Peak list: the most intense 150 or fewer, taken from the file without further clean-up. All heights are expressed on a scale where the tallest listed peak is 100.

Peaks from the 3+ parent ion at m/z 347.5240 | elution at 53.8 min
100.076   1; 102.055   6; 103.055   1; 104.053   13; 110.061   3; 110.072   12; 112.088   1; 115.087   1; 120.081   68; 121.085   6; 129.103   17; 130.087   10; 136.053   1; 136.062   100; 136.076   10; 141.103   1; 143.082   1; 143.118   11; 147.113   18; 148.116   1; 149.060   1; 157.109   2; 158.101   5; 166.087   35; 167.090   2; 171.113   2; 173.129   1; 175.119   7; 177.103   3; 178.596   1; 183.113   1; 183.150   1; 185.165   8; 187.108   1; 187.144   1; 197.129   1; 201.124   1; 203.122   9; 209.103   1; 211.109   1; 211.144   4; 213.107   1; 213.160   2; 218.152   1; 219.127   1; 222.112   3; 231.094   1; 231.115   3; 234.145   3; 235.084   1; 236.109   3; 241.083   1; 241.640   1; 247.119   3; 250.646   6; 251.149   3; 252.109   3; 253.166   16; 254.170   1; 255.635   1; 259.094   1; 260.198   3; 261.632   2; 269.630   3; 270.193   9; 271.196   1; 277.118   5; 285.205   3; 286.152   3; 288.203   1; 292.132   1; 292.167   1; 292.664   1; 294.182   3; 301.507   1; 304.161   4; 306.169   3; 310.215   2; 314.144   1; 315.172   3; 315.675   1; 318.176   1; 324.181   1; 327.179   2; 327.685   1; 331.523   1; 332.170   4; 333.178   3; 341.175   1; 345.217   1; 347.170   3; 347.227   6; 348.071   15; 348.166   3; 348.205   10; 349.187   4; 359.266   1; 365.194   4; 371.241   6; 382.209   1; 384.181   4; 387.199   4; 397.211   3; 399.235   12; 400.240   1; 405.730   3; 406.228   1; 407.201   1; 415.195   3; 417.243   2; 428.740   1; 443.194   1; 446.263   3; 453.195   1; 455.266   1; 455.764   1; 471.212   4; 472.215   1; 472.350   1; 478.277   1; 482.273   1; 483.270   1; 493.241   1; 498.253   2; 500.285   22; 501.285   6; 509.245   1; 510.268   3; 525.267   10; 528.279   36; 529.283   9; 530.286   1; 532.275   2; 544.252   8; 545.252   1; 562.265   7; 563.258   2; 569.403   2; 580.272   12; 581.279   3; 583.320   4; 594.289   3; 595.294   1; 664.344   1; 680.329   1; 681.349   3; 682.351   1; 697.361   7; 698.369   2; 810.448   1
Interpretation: MVINHLE(cam)K [0.75]
Observed mass: 1039.550 Da
Ions assigned: 147.11 -> y1+, 129.10 -> y1-H2O+, 104.05 -> immonium M, 110.07 -> immonium H, 130.09 -> y1-NH3+, 203.12 -> a2+, 697.36 -> y5+, 349.19 -> y5++, 583.32 -> y4+, 315.17 -> y2-H2O+, 446.26 -> y3+, 333.18 -> y2+, 405.73 -> y6++, 231.12 -> b2+, 397.21 -> y6-NH3++, 698.37 -> y5+ isotope, 213.11 -> b2-H2O+, 680.33 -> y5-NH3+, 810.45 -> y6+, 148.12 -> y1+ isotope, 455.27 -> y7++, 406.23 -> y6++ isotope, 455.76 -> y7++ isotope, 292.17 -> y4++

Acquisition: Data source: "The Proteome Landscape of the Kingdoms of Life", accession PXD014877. The sample: organism: Gallus gallus; fraction: high-pH fraction 7. Peptides were generated by digestion with trypsin. The measurements used Q Exactive as the mass spectrometer and HCD for fragmentation.